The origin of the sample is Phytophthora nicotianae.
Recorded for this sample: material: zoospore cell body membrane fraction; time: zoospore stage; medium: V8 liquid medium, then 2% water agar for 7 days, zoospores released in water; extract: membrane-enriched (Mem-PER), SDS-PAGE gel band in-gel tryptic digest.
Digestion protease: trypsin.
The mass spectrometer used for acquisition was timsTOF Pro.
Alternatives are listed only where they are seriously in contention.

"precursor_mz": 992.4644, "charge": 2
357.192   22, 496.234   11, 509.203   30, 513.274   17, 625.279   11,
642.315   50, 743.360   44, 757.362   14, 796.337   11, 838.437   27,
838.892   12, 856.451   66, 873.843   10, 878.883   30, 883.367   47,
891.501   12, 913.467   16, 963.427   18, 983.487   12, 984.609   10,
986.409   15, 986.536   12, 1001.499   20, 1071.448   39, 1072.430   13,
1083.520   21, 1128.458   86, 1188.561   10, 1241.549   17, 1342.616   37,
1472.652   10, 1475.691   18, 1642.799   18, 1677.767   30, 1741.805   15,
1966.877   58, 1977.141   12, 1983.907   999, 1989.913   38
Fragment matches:
b(5)-NH3: 496.234
y(4): 509.203
b(5): 513.274
b(6)-NH3: 625.279
b(6): 642.315
b(7): 743.360
y(6): 796.337
b(8)-H2O: 838.437
b(8): 856.451
y(16)++: 878.883
y(7): 883.367
b(9): 913.467
b(10)-NH3: 983.487
y(9): 1071.448
b(11)-H2O: 1083.520
y(10): 1128.458
b(12): 1188.561
y(11): 1241.549
y(12): 1342.616
b(14): 1475.691
precursor: 1983.907
Peptide: NLEGVETLGSTSC(pam)IC(cam)SDK
Assignment confidence: 0.75
Measured neutral mass: 1982.914 Da